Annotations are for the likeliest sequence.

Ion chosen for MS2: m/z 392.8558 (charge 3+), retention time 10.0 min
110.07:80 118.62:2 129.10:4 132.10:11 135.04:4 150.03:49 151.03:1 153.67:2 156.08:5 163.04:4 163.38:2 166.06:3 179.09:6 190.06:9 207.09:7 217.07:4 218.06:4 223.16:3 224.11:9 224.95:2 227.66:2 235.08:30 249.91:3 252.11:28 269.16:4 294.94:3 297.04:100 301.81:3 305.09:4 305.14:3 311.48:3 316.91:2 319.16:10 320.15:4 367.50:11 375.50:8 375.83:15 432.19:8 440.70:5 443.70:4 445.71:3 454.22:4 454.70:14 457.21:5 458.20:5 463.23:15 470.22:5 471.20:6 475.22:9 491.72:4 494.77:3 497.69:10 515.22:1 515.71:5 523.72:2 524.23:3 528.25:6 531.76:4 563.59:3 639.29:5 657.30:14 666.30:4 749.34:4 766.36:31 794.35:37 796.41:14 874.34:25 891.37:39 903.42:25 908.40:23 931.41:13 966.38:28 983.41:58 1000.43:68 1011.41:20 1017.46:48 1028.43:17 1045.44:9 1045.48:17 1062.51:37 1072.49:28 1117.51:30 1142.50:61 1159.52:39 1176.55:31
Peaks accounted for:
132.10  y1
269.16  y2
796.41  y6
463.23  y7++
1062.51  y8
531.76  y8++
252.11  b2
666.30  b5
794.35  b6
908.40  b7
454.70  b7++
454.22  y7-H2O++
1045.48  y8-NH3
235.08  b2-NH3
891.37  b7-NH3
1028.43  b8-NH3
224.11  a2
766.36  a6
1176.55  precursor
528.25  ERQN internal
110.07  H immonium
Potential peptides:
1. NHEERQNHI: confident
Modified residues: none; Elemental formula: C47H73N19O17; Calculated monoisotopic mass: 1175.5432 Da; Error: +2.0 ppm; Share of listed intensity explained: 35%; Bond coverage: 7 of 8; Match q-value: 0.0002; Source protein: Zinc finger protein Aiolos (IKZF3, Q9UKT9); Residues: 392-400; Organism: Homo sapiens; Residues whose order the peaks leave open: E4-R5

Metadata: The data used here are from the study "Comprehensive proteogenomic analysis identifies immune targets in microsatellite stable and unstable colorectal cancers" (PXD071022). The origin of the sample is Homo sapiens. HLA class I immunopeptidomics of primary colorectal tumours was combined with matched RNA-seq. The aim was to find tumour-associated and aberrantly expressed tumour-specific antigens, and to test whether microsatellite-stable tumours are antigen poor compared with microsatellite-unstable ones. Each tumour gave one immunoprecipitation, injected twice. Undigested sample; no protease applied. Mass spectrometer used: Orbitrap Ascend.